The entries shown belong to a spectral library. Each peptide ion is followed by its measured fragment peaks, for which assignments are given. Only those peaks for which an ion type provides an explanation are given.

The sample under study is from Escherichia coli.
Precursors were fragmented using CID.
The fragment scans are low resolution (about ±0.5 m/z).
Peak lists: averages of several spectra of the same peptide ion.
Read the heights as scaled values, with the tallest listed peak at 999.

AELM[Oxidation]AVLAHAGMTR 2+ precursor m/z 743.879
[
<372.3, 67> [y7++]
<464.2, 181> [y4]
<513.8, 87> [y10++]
<532.2, 74> [b5]
<535.2, 337> [y5]
<587.3, 84> [y11++]
<631.4, 107> [b6]
<644.0, 268> [y12++]
<672.3, 694> [y6]
<673.3, 221> [y6 iso1]
<815.5, 76> [b8]
<856.5, 999> [y8]
<857.5, 367> [y8 iso1]
<952.5, 123> [b9]
<955.5, 293> [y9]
<956.5, 139> [y9 iso1]
<1023.5, 89> [b10]
<1026.5, 298> [y10]
<1027.6, 152> [y10 iso1]
]
Certainty: firm, 99%

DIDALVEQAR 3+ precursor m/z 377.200
[
<187.6, 36> [y3++]
<229.0, 129> [b2]
<246.3, 147> [y2]
<252.3, 201> [y4++]
<301.6, 265> [y5++]
<314.1, 135> [b6++]
<451.2, 151> [y8++]
<485.2, 147> [y4-H2O]
<486.4, 47> [y4-H2O iso1]
<503.2, 999> [y4]
<504.3, 202> [y4 iso1]
<528.1, 577> [b5]
<529.2, 181> [b5 iso1]
<602.3, 142> [y5]
<603.3, 32> [y5 iso1]
<627.1, 122> [b6]
]
Certainty: firm, 99%

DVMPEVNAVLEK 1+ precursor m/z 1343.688
[
<559.4, 84> [y5]
<673.5, 298> [y6]
<772.5, 231> [y7]
<856.5, 231> [b8]
<937.5, 180> [b9-H2O]
<955.5, 306> [b9]
<956.5, 124> [b9 iso1]
<998.6, 834> [y9]
<999.6, 243> [y9 iso1]
<1068.6, 179> [b10]
<1129.8, 286> [y10]
<1130.8, 107> [y10 iso1]
<1179.8, 94> [b11-H2O]
<1197.7, 245> [b11]
<1228.9, 836> [y11]
<1229.9, 282> [y11 iso1]
<1325.8, 379> [precursor-H2O]
<1326.8, 999> [precursor-NH3]
]
Certainty: firm, 99%

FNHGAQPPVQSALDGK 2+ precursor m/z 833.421
[
<381.2, 61> [b3-H2O]
<399.1, 40> [b3]
<510.2, 49> [b5-NH3]
<527.2, 85> [b5]
<590.3, 40> [y6]
<637.3, 47> [b6-H2O]
<638.3, 170> [b6-NH3]
<639.3, 46> [b6-NH3 iso1]
<655.2, 461> [b6]
<656.3, 134> [b6 iso1]
<701.2, 33> [y7-NH3]
<702.8, 461> [y14++]
<718.4, 32> [y7]
<914.4, 52> [y9]
<948.4, 33> [b9]
<993.5, 72> [y10-H2O]
<994.6, 39> [y10-H2O iso1]
<1011.4, 999> [y10]
<1012.5, 485> [y10 iso1]
<1122.6, 93> [y11-NH3]
<1123.6, 44> [y11-NH3 iso1]
<1139.6, 48> [y11]
<1210.6, 61> [y12]
<1211.6, 36> [y12 iso1]
<1267.6, 167> [y13]
<1268.7, 102> [y13 iso1]
<1347.5, 30> [b13]
<1462.6, 61> [b14]
<1463.7, 48> [b14 iso1]
]
Certainty: firm, 99%